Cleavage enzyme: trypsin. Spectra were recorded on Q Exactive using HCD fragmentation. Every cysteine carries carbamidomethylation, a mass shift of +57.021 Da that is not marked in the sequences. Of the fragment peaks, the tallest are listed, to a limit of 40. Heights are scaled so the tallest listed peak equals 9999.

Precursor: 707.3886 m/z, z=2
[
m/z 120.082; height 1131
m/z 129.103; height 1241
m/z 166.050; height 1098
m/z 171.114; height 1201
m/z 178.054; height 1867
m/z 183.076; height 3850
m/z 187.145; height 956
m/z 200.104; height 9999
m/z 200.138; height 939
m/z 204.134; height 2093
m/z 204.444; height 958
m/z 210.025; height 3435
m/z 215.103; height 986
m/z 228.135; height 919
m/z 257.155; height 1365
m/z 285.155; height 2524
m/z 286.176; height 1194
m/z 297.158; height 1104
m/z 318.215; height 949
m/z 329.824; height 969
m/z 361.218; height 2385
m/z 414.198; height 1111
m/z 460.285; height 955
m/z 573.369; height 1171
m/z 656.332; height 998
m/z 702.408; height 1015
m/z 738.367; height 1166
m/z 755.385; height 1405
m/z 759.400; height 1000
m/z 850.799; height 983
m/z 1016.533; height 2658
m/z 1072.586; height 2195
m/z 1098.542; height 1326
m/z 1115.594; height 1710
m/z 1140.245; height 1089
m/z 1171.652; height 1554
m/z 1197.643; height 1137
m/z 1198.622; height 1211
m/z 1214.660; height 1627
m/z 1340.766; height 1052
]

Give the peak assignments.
{"y2": 204.134, "y3": 361.218, "y4": 460.285, "y5": 573.369, "y6": 702.408, "y10": 1115.594, "y11": 1214.660, "b2": 200.104, "b4": 414.198, "y1-H2O": 129.103, "y11-NH3": 1197.643, "b2-NH3": 183.076, "int. QV-CO": 200.138, "int. VD": 215.103, "int. QV": 228.135}

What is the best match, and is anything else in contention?
AQVDANLELVR[Deamidated]GK
Est. probability: 0.90

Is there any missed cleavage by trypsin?
It has none.

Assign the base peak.
That peak, m/z 200.104, is b2: the first 2 residues (AQ), charge 1+.